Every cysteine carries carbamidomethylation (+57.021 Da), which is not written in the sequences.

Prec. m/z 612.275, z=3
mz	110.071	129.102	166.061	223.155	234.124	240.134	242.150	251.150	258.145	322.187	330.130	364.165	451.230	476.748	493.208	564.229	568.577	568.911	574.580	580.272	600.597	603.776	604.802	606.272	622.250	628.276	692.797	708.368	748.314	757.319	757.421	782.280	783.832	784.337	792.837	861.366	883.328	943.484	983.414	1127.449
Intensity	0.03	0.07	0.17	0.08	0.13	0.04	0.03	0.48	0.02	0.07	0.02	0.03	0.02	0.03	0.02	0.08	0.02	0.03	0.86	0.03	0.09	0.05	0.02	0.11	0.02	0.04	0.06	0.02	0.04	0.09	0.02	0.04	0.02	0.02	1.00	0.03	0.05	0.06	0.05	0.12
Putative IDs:
1) IHAEEKPFTCEECGK [99%]
PTMs: only the fixed ones
Elemental formula: C77H119N21O27S2
Calculated monoisotopic mass: 1833.8026 Da
Explained intensity: 84%
Cleavages seen: 11 of 14
Order not shown by the fragments: P7-F8, C13-K15
Annotation:
| m/z | ion |
|---|---|
| 110.071 | imm(H) |
| 129.102 | y1-H2O |
| 223.155 | a2 |
| 240.134 | internal-EK-H2O |
| 251.150 | b2 |
| 258.145 | internal-EK |
| 322.187 | b3 |
| 330.130 | internal-AEE |
| 364.165 | y3 |
| 451.230 | b4 |
| 476.748 | b8++ |
| 493.208 | y4 |
| 564.229 | y9++ |
| 574.580 | y14+++ |
| 580.272 | b5 |
| 606.272 | precursor-H2O+++ |
| 622.250 | y5 |
| 628.276 | y10++ |
| 692.797 | y11++ |
| 708.368 | b6 |
| 748.314 | y12-H2O++ |
| 757.319 | y12++ |
| 782.280 | y6 |
| 783.832 | y13-H2O++ |
| 784.337 | y13-H2O++ iso1 |
| 792.837 | y13++ |
| 861.366 | y14++ |
| 883.328 | y7 |
| 1127.449 | y9 |

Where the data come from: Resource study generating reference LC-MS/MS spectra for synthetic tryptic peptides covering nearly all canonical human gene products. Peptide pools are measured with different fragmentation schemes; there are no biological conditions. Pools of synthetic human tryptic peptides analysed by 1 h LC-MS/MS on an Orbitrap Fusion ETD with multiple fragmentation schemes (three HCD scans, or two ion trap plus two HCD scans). Sample details: run type: standard. Which fragmentation method? HCD. No biological sample was used; the peptides were synthesised.